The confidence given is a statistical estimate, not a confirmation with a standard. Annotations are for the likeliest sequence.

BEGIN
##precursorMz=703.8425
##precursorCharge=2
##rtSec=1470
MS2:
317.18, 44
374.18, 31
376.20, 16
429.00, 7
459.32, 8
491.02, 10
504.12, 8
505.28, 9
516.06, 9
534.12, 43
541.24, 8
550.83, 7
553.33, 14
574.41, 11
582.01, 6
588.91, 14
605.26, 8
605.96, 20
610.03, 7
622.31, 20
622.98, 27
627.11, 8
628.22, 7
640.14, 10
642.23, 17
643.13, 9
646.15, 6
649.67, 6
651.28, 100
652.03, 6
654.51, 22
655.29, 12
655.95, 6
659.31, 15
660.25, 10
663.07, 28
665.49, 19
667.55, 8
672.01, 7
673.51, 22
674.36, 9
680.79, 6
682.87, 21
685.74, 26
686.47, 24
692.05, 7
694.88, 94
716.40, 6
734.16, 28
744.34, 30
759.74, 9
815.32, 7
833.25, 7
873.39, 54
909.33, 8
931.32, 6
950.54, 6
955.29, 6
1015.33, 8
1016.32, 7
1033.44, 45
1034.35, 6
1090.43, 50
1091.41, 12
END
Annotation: y4+ 317.18, y5+ 374.18, y6+ 534.12, y7+ 663.07, y8+ 734.16, y9+ 833.25, b2+ 459.32, b5+ 744.34, b6+ 873.39, b7+ 1033.44, b8+ 1090.43, b11++ 651.28, y6-H2O+ 516.06, y9-H2O+ 815.32, b7-H2O+ 1015.33, a5+ 716.40, precursor-H2O++ 694.88, b7+ iso1 1034.35, b8+ iso1 1091.41
Candidate sequences:
1. K(tmt)TDVAEC(cam)GPGGS (confidence 98%)
Mass error: -0.4 ppm | Share of listed intensity explained: 54%

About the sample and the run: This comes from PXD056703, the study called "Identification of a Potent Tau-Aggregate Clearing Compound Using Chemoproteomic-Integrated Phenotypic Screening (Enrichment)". Source species: Homo sapiens. Sample conditions: strain: SH-SY5Y; material: cell lysate; extract: streptavidin enrichment of probe-labelled proteins. The protein sample was treated with trypsin for digestion. Instrument: Orbitrap Fusion Lumos, CID. Expect fragment mass errors of up to 0.5 m/z.